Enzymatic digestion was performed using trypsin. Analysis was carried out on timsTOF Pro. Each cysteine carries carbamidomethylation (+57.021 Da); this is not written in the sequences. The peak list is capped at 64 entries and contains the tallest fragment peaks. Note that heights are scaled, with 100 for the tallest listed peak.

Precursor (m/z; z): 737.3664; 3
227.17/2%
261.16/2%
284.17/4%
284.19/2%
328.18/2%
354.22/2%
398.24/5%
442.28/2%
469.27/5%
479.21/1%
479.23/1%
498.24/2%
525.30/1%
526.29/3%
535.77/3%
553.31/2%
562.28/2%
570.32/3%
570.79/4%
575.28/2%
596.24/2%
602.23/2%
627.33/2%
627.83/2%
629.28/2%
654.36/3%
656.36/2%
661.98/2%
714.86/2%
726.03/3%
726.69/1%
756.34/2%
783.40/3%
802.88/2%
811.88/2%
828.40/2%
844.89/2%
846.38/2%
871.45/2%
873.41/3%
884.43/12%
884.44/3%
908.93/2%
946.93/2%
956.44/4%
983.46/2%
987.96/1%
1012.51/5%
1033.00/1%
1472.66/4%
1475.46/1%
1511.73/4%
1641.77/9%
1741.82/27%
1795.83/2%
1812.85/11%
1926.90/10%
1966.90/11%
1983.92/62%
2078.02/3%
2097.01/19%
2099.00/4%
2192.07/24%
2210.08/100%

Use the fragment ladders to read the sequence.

At charge 3+, a precursor m/z of 737.3664 gives a neutral mass of 2209.077 Da.

y series, read from the C-terminus, beginning at water plus a proton (19.018):
y2 284.17: +265.15 = possibly H + K (order not shown)
y4 526.29: +242.12 = possibly E + L/I, or K + N, or N + Q (order not shown)
y5 654.36: +128.07 = Q
y6 783.40: +129.04 = E
y7 884.44: +101.04 = T
y8 1012.51: +128.07 = Q
y(n) 1511.73: +499.22 = an unassigned stretch
y(n) 1741.82: +230.09 = possibly E + T, or M + V (order not shown)
y(n) 1812.85: +71.03 = A
y(n) 1983.92: +171.07 = possibly G + N (order not shown)
y(n) 2097.01: +113.09 = L/I
From the final y ion to the whole peptide (MH+): 113.07 = L/I

b ladder, read from the N-terminal end, beginning with a proton (1.007):
b2 227.17: +226.16 = a gap consistent with L/I + L/I
b3 284.19: +57.02 = G
b4 398.24: +114.05 = N
b5 469.27: +71.03 = A
b6 570.32: +101.05 = T
b8 828.40: +258.08 = a gap consistent with E + E

Between the cleavages of b 570.32 and y 1511.73, by the precursor mass: 129.04 = E
Between the cleavages of b 828.40 and y 1511.73, by the precursor mass: 129.04 = E
Between the cleavages of b 828.40 and y 1012.51, by the precursor mass: 370.18 = an unassigned stretch

Combined: LLGNATEE[370.18]QTEQ[242.12][265.15]. These steps give only the mass of each gap. Read L as L or I.

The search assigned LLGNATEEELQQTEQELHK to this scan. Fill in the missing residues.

ELQ weighs 370.185, for the gap of 370.18.
EL weighs 242.127, for the gap of 242.12.
HK weighs 265.154, for the gap of 265.15.
Whole peptide: calculated 2209.086 Da, measured 2209.077.

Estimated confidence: 99%
What each peak is:
  284.17 y2
  526.29 y4
  654.36 y5
  783.40 y6
  884.44 y7
  1012.51 y8
  570.79 y9²⁺
  627.33 y10²⁺
  1511.73 y12
  1741.82 y14
  1812.85 y15
  1983.92 y17
  2097.01 y18
  227.17 b2
  284.19 b3
  398.24 b4
  469.27 b5
  570.32 b6
  828.40 b8
  1926.90 b17
  498.24 y8-NH3²⁺
  562.28 y9-NH3²⁺
  811.88 y13-H2O²⁺
  1966.90 y17-NH3
  983.46 y17-H2O²⁺
  1795.83 b16-H2O
  2210.08 prec